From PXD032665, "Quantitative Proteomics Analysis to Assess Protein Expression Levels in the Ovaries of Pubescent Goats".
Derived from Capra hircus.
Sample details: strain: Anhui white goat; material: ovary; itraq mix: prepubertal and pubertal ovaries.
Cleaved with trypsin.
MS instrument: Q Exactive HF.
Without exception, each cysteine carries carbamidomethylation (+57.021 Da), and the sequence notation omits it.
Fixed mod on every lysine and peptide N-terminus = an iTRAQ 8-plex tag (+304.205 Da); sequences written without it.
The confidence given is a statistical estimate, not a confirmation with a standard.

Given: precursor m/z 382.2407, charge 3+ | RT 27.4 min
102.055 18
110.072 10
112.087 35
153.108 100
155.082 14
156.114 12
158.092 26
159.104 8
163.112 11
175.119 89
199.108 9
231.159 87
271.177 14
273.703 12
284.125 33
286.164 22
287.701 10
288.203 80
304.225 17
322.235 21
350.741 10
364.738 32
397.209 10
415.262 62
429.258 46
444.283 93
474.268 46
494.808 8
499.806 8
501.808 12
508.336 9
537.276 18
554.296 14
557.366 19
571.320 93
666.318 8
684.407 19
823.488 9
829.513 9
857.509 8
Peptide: RLPGELR
Estimated confidence: medium, 80%
Competing matches: RLPGEIR (very low, 15%)
These differ only by I and L, which have the same mass.
Annotated peaks (top candidate): 102.055 imm. E, 112.087 imm. R-NH3, 155.082 internal PG, 158.092 y(1)-NH3, 175.119 y(1), 231.159 b(1)++, 271.177 y(2)-NH3, 284.125 internal PGE, 286.164 y(5)++, 287.701 b(2)++, 288.203 y(2), 364.738 b(4)++, 397.209 internal LPGE, 429.258 b(5)++, 474.268 y(4), 554.296 y(5)-NH3, 557.366 b(2)-NH3, 571.320 y(5), 684.407 y(6), 857.509 b(5)